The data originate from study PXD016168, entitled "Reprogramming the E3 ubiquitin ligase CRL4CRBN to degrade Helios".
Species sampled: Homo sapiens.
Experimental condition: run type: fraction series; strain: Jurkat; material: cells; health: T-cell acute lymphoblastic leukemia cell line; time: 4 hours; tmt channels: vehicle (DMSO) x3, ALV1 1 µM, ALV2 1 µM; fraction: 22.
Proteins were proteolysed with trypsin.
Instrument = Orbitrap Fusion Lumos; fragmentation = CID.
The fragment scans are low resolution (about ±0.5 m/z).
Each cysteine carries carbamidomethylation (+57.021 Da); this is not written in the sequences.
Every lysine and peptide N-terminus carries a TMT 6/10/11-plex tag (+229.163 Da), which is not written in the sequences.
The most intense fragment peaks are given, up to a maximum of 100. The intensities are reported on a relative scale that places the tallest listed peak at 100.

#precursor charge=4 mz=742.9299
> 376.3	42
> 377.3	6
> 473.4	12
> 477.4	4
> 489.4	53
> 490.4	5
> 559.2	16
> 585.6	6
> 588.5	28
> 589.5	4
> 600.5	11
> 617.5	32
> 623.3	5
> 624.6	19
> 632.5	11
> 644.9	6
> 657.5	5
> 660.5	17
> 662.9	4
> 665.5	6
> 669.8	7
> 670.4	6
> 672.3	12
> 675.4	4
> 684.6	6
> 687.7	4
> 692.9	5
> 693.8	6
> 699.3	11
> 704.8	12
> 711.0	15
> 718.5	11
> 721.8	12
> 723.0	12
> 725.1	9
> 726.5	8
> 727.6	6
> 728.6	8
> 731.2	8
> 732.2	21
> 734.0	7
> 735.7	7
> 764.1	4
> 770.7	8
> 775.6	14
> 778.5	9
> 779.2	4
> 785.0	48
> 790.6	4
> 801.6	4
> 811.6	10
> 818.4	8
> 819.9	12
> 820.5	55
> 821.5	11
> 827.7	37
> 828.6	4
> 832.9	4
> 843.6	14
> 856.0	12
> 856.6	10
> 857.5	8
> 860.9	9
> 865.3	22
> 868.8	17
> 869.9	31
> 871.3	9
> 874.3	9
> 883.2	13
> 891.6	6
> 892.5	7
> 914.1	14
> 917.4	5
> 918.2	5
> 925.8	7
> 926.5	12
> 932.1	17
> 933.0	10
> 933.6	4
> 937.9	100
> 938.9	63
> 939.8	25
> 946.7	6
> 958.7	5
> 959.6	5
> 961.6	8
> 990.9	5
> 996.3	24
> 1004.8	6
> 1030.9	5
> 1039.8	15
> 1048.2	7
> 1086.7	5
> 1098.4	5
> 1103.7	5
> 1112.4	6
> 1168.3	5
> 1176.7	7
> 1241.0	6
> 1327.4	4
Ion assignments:
376.3: y1 +K
489.4: y2 +I
617.5: y3 +Q
961.6: y6 +SQE
820.5: y12²⁺
868.8: y13²⁺ +P
946.7: y14²⁺ +R
665.5: b3 +FCQ
778.5: b4 +L
632.5: b13³⁺
1004.8: b14²⁺ +L
1048.2: b15²⁺ +S
699.3: b15³⁺
1112.4: b16²⁺ +Q
1176.7: b17²⁺ +E
785.0: b17³⁺
827.7: b18³⁺ +Q
600.5: y3-NH3
728.6: y4-H2O
856.6: y5-H2O
490.4: y2 iso1
Possible sequences: {"FCQLLWRPRPPTLLSQEQIK": 0.99}
Modifications: only the fixed ones
Molecular formula: C131[13C]8H224N34[15N]2O33S
Mass error: +0.6 ppm
Intensity explained: 31%
Backbone bonds with an ion: 12 of 19
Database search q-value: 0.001
From protein: Eukaryotic translation initiation factor 3 subunit B (EIF3B, P55884)
Organism: Homo sapiens
Neutral mass: 2967.690 Da